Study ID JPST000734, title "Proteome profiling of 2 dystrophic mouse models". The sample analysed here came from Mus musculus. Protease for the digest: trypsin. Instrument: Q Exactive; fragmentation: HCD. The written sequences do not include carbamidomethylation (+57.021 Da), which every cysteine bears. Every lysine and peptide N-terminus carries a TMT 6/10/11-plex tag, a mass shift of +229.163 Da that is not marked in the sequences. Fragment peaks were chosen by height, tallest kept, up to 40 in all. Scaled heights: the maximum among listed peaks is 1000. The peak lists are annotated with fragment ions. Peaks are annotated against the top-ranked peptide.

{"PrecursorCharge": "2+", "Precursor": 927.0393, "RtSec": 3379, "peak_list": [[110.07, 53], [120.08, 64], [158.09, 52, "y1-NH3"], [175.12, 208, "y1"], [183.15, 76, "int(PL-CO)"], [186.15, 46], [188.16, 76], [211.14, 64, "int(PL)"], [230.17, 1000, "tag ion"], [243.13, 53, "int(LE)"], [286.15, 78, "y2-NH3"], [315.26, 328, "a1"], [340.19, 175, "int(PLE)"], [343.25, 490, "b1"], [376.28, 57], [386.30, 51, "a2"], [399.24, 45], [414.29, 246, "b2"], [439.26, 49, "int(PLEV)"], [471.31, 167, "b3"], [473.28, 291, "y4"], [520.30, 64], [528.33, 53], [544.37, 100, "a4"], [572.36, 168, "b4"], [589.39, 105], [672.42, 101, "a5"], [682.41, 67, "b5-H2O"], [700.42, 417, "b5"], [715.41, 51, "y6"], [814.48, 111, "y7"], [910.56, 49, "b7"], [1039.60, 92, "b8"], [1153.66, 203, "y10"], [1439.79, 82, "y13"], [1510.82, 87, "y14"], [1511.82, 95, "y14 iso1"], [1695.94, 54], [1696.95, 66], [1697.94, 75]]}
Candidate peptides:
#1 LAGTQPLEVLEAVQR: almost certain, 99%
Mods: only the fixed ones
Elemental formula: C79[13C]4H142N21[15N]O25
Monoisotopic mass: 1852.0621 Da
Precursor error: +1.0 ppm
Explained intensity: 87%
Bonds covered: 10 of 14
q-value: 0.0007
Measured neutral mass: 1852.064 Da